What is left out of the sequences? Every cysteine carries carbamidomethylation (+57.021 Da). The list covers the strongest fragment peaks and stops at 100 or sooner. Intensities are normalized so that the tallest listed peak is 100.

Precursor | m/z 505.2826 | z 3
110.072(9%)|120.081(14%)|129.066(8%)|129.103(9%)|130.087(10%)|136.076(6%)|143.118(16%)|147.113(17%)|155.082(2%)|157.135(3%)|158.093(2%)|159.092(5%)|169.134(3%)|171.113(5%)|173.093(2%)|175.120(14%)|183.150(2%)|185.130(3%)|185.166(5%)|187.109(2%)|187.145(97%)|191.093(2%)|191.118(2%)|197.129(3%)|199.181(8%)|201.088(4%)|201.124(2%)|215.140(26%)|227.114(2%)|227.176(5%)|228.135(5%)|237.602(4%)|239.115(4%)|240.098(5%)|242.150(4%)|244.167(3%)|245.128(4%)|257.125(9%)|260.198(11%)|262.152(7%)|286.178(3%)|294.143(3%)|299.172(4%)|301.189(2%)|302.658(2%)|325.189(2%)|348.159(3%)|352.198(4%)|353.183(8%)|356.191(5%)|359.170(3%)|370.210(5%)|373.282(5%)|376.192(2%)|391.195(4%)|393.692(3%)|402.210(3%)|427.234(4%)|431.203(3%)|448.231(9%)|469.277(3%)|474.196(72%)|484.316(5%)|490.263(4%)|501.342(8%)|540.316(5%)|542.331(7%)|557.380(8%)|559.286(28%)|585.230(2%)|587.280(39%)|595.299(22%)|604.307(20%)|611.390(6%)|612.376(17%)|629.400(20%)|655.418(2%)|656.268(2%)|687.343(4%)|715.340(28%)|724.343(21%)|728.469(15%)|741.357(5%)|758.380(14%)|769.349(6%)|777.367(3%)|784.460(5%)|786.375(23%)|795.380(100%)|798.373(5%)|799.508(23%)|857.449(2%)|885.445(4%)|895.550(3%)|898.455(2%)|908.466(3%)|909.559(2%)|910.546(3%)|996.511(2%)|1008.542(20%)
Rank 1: SRDDLQAVQQLLK [0.99]
PTMs: none
Elemental formula: C64H112N20O22
Error: -0.0 ppm
Explained intensity: 55%
Bonds covered: 10 of 12
From protein: Nucleotide-binding protein SRIMR7_22155 (SRIMR7_22155, A0ABY3Z4V3)
Neutral mass: 1512.826 Da
Order not fixed by the main ion series: S1-D3
Marked peaks: {"y_1-H2O": 129.103, "y_1-NH3": 130.087, "int AV-CO": 143.118, "y_1": 147.113, "int AV": 171.113, "y_3(2+)": 187.145, "int LL-CO": 199.181, "b_2-NH3": 227.114, "int LL": 227.176, "int VQ": 228.135, "b_4(2+)": 237.602, "int LQ": 242.150, "int QQ": 257.125, "y_2": 260.198, "b_5(2+)": 294.143, "int QAV": 299.172, "b_3": 359.170, "int QQL": 370.210, "y_3": 373.282, "b_7(2+)": 393.692, "int QAVQ": 427.234, "int VQQL": 469.277, "b_4": 474.196, "y_4-NH3": 484.316, "y_4": 501.342, "a_5": 559.286, "b_5": 587.280, "y_5-NH3": 612.376, "y_5": 629.400, "a_6": 687.343, "b_6": 715.340, "y_6": 728.469, "a_7": 758.380, "b_7-NH3": 769.349, "b_7": 786.375, "y_7": 799.508, "a_8": 857.449, "b_8": 885.445, "y_8-NH3": 910.546}

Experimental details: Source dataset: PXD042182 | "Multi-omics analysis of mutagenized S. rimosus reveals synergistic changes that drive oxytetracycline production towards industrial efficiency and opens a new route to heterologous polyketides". Taxonomy: Streptomyces rimosus subsp. rimosus. Experimental condition: material: cells. Protein digestion was performed with trypsin. The instrument in this experiment was Q Exactive HF. Fragments with a clear isotope pattern were recalculated as singly charged ions.